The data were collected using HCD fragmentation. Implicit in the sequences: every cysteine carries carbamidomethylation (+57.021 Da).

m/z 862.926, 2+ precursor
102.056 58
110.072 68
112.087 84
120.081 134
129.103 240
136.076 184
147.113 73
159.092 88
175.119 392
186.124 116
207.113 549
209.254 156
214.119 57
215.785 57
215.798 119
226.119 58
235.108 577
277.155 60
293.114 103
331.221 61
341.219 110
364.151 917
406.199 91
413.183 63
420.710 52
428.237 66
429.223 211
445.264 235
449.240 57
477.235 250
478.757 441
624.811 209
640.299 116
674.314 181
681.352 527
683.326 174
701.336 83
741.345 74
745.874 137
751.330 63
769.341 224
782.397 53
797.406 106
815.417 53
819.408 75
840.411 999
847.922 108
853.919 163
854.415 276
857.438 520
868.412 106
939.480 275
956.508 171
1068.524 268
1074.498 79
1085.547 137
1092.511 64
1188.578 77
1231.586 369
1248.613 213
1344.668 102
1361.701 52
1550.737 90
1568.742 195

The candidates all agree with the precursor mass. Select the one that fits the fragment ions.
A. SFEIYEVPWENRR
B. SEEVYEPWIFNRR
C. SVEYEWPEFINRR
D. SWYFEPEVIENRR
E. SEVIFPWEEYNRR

Select A (SFEIYEVPWENRR).

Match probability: 99%
Peak assignments:
102.056	E immonium
112.087	R-NH3 immonium
120.081	F immonium
136.076	Y immonium
159.092	W immonium
175.119	y1+
207.113	a2+
235.108	b2+
277.155	int(IY)
293.114	int(YE)
331.221	y2+
364.151	b3+
406.199	int(EIY)
413.183	int(PWE)
420.710	y6-NH3++
428.237	y3-NH3+
429.223	y6++
445.264	y3+
449.240	a4+
477.235	b4+
478.757	y7++
624.811	y9++
640.299	b5+
681.352	y10++
683.326	int(PWENR)
741.345	a6+
745.874	y11++
751.330	b6-H2O+
769.341	b6+
819.408	y12++
840.411	y6-NH3+
853.919	prec-H2O++
854.415	prec-NH3++
857.438	y6+
868.412	b7+
939.480	y7-NH3+
956.508	y7+
1068.524	y8-NH3+
1085.547	y8+
1231.586	y9-NH3+
1248.613	y9+
1344.668	y10-NH3+
1361.701	y10+
1550.737	b12+